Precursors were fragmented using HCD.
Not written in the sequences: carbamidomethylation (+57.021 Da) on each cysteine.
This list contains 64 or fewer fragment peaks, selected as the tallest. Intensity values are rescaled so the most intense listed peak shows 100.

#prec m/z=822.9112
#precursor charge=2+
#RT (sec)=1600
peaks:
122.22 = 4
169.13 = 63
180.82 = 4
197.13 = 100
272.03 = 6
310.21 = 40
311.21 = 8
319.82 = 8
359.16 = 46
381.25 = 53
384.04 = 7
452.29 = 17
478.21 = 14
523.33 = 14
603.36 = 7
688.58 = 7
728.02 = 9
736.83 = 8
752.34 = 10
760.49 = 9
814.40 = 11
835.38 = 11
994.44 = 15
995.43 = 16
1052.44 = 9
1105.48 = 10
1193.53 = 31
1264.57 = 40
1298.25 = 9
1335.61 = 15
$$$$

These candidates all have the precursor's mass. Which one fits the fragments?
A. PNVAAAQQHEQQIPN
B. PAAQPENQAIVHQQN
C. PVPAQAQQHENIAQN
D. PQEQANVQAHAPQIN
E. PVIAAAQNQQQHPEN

E, sequence PVIAAAQNQQQHPEN. The counts of b and y ions that match are 0 for A, 0 for B, 1 for C, 0 for D and 11 for E.

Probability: 99%
Fragment annotation: 169.13 -> a2; 197.13 -> b2; 310.21 -> b3; 359.16 -> y3; 381.25 -> b4; 452.29 -> b5; 478.21 -> y4-H2O; 523.33 -> b6; 752.34 -> y6; 814.40 -> prec-NH3 2+; 994.44 -> y8; 1193.53 -> y10; 1264.57 -> y11; 1335.61 -> y12